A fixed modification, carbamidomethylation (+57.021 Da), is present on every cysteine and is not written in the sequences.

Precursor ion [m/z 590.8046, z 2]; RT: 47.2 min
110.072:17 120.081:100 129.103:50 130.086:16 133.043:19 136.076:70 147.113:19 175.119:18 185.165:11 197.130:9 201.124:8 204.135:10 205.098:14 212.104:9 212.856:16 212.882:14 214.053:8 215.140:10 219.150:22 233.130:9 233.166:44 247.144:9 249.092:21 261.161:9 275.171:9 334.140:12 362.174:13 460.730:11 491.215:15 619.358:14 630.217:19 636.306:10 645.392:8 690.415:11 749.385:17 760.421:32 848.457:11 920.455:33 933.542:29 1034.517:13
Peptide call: LFCN[Deamidated]GVTLAGK (99%)
Mods: deamidation on N4
Precursor error: -1.0 ppm
Intensity explained: 46%
Backbone bonds with an ion: 6 of 10
Taxon: Danio rerio
Measured neutral mass: 1179.595 Da
Assignments:
120.081  F immonium
129.103  y1-18
130.086  y1-17
133.043  C(cam) immonium
147.113  y1
204.135  y2
233.166  a2
261.161  b2
275.171  y3
460.730  y9^2+
645.392  y7
760.421  y8
920.455  y9

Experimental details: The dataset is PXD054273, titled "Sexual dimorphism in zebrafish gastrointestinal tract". In terms of species, the sample is from Danio rerio. Experimental condition: material: gastrointestinal tract. Proteolysis was carried out with trypsin. These are HCD spectra acquired on Q Exactive HF.